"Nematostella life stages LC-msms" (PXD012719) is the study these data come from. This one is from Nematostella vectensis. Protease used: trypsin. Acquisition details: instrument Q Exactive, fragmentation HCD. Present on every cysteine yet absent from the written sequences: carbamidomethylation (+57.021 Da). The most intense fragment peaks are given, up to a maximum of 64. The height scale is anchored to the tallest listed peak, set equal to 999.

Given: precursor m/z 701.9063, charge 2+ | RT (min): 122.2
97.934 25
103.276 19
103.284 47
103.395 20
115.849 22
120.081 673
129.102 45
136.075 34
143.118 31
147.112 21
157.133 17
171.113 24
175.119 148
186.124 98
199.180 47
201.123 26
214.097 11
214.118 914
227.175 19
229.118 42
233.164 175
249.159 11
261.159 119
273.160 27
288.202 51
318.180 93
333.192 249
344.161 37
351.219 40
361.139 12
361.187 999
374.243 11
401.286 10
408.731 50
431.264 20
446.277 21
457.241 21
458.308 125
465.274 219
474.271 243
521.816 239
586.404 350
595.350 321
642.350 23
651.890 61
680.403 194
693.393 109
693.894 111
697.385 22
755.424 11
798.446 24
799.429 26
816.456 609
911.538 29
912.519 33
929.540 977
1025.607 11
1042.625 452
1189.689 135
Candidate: [+43.0058]-GLFIIDDKGILR (good, 85%); alternatively something else (speculative, 15%)
Mods: carbamylation on the N-terminus
Elemental formula: C64H107N17O18
Bond coverage: 11 of 11
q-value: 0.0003
Species: Nematostella vectensis
Precursor neutral mass: 1401.798 Da
Order taken from the database: none
Labelled peaks:
120.081: immonium F
143.118: internal GI-CO
171.113: internal GI
175.119: y1
186.124: a2
199.180: internal II-CO
201.123: internal ID-CO
214.118: b2
227.175: internal II
229.118: internal ID
233.164: internal LF-CO
261.159: internal LF
288.202: y2
333.192: a3
351.219: y6 2+
361.187: b3
374.243: internal LFI
401.286: y3
408.731: y7 2+
446.277: a4
458.308: y4
465.274: y8 2+
474.271: b4
521.816: y9 2+
586.404: y5
595.350: y10 2+
651.890: y11 2+
693.393: p-NH3 2+
693.894: p-NH3 2+ 13C
798.446: y7-H2O
799.429: y7-NH3
816.456: y7
911.538: y8-H2O
912.519: y8-NH3
929.540: y8
1025.607: y9-NH3
1042.625: y9
1189.689: y10